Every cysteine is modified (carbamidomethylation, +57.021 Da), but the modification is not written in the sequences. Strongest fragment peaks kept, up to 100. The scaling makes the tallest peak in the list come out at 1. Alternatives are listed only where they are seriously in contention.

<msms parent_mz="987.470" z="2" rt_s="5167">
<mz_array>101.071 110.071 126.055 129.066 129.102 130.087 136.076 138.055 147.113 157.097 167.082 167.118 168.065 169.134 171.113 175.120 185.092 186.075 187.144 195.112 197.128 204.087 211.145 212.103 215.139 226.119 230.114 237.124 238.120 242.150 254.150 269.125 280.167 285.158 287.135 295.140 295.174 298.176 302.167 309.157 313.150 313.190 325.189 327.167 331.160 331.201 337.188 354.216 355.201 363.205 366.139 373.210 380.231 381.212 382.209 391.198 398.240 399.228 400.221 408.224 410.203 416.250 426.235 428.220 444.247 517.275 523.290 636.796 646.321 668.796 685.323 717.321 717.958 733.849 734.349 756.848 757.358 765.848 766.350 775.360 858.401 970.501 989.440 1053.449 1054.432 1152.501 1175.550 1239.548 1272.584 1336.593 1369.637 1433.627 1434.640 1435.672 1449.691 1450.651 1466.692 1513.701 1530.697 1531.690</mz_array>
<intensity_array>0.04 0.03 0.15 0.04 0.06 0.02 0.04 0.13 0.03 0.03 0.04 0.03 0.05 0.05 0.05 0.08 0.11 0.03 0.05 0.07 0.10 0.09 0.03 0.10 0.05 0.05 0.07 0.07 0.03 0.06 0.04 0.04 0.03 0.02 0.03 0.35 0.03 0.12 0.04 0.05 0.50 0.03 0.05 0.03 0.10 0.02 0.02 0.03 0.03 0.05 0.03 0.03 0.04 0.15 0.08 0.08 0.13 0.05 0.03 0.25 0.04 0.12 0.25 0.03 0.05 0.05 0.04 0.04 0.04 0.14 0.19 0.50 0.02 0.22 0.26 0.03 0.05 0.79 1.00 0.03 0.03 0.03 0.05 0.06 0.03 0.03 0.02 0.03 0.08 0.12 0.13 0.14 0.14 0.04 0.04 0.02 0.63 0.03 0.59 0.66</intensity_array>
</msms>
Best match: GATTLPPPSVM[Oxidation]MEEVNER
Confidence in the match: weak, 55%
Next best: GATTLPPPSVMM[Oxidation]EEVNER, weak, 40%
Organism: Mus musculus
Assigned peaks, assuming the first: 766.350 [y13 2+ isotope], 765.848 [y13 2+], 1531.690 [y13 isotope], 1466.692 [y13-CH4SO], 1530.697 [y13], 717.321 [y12 2+], 313.150 [b4-H2O], 734.349 [y13-CH4SO 2+ isotope], 426.235 [b5-H2O], 733.849 [y13-CH4SO 2+], 685.323 [y12-CH4SO 2+], 381.212 [int(PPSV)], 1434.640 [y12 isotope], 1433.627 [y12], 668.796 [y11 2+], 1369.637 [y12-CH4SO], 416.250 [a5], 1336.593 [y11], 331.160 [b4], 212.103 [b3-H2O], 1272.584 [y11-CH4SO], 175.120 [y1], 230.114 [b3], 1053.449 [y8], 444.247 [b5], 517.275 [y4], 757.358 [y6-H2O], 989.440 [y8-CH4SO], 646.321 [y5], 101.071 [a2], 129.066 [b2], 523.290 [b6-H2O], 636.796 [y11-CH4SO 2+], 775.360 [y6], 287.135 [y2-NH3], 1239.548 [y10], 756.848 [y13-H2O 2+], 1152.501 [y9]

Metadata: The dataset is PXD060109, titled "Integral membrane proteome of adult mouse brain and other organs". Derived from Mus musculus. The sample: genotype: wild type; material: lung; extract: integral membrane fraction (carbonate-extracted); time: adult. Cleaved with trypsin.